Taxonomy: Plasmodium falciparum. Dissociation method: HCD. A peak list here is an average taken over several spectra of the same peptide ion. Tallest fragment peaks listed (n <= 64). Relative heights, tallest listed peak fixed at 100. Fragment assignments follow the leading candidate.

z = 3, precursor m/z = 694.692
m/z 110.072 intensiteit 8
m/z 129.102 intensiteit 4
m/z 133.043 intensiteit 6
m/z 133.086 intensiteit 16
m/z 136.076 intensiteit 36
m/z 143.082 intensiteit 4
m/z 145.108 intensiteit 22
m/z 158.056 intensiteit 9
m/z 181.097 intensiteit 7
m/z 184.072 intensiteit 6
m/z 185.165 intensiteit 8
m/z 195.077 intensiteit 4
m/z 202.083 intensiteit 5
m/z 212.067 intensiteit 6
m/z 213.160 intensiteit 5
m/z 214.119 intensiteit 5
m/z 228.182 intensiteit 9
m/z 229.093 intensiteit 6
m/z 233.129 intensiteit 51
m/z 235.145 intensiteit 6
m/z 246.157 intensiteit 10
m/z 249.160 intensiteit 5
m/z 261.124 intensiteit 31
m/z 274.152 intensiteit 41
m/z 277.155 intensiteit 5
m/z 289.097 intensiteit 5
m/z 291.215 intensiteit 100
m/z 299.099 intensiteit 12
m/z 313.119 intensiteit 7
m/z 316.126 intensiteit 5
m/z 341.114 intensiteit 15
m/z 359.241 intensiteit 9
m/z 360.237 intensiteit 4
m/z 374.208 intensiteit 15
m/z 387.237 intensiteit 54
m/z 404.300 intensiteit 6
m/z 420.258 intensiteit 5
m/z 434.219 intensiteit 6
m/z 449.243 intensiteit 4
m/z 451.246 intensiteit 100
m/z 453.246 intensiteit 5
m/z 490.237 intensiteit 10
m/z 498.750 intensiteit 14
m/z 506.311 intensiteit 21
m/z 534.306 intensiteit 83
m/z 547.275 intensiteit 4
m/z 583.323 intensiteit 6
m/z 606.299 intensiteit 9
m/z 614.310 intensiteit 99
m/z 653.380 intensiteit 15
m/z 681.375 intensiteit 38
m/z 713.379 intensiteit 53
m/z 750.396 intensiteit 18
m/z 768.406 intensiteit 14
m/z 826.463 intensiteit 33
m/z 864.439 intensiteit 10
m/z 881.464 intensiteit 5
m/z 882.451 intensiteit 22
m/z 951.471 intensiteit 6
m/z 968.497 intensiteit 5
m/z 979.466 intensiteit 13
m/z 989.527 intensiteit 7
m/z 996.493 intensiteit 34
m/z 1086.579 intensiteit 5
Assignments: y2 (451.246), y1 (291.215), y3 (614.310), b3 (534.306), b2 (387.237), y4 (713.379), PY-CO internal (233.129), b1 (274.152), b4 (681.375), Imm-Y (136.076), b7 (996.493), y5 (826.463), PY internal (261.124), b6 (882.451), whole tag (145.108), a3 (506.311), b5-H2O (750.396), PYL internal (374.208), a4 (653.380), b5 (768.406), b7-NH3 (979.466), b6-H2O (864.439), a1 (246.157), a2 (359.241), LV-CO internal (185.165), y6 (989.527), SN-H2O internal (184.072), y2-NH3 (434.219), NN internal (229.093), Imm-C(cam) (133.043), y7 (1086.579), LV internal (213.160), a7 (968.497), YL internal (277.155), SNN internal (316.126), SN internal (202.083), YL-CO internal (249.160)
Proposed peptide: [iTRAQ4plex]-EIFFSNNPYLVYC[Carbamidomethyl]K[iTRAQ4plex] (0.99)
Modifications: an iTRAQ 4-plex tag on the N-terminus, carbamidomethylation on C13 and an iTRAQ 4-plex tag on K14; Matched intensity: 84%; Cleavages seen: 13 of 13; Residues the ladder does not order: none